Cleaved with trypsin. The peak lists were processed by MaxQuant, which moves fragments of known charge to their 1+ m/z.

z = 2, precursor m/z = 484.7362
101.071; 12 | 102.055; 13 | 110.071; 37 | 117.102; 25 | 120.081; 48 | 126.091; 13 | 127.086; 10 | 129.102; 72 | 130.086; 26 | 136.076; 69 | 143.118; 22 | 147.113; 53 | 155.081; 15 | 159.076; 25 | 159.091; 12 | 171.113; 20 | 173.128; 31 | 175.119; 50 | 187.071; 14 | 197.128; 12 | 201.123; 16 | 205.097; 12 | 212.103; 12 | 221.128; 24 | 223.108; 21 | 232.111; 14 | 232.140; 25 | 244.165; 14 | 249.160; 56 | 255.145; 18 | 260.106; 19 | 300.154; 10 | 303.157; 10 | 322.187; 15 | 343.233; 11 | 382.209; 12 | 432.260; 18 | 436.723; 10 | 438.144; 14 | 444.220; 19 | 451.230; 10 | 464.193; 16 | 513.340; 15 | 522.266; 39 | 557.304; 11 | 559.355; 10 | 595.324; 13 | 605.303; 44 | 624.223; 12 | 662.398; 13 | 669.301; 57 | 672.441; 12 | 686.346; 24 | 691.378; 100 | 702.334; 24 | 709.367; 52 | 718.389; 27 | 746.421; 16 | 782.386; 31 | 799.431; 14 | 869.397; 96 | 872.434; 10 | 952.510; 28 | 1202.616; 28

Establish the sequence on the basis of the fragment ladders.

The precursor's neutral mass is 967.458 Da, given m/z 484.7362 and charge 2+.

The y ladder begins at 19.018 (water plus a proton) and is read from the C-terminus:
y1 147.113: +128.095 = K
y3 432.260: +285.147 = a gap, perhaps E + R, or V + W
y4 595.324: +163.064 = Y
y5 709.367: +114.043 = N
y6 869.397: +160.030 = C(+57.02)
From the last y ion to the whole peptide (MH+): 99.07 = V

Together the steps give VC(cam)NY[285.147 Da]K, with each open stretch written as its mass.

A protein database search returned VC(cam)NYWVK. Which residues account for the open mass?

Gap 285.147 -> WV (285.148)
Total: 967.459 Da calculated, 967.458 Da from the precursor.

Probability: 0.99
Fragment assignments: 129.102: y_1-H2O, 130.086: y_1-NH3, 136.076: imm Y, 147.113: y_1, 159.091: imm W, 232.111: a_2, 260.106: b_2, 432.260: y_3, 438.144: int(C(cam)NY), 464.193: int(NYW), 595.324: y_4, 624.223: int(C(cam)NYW), 709.367: y_5, 869.397: y_6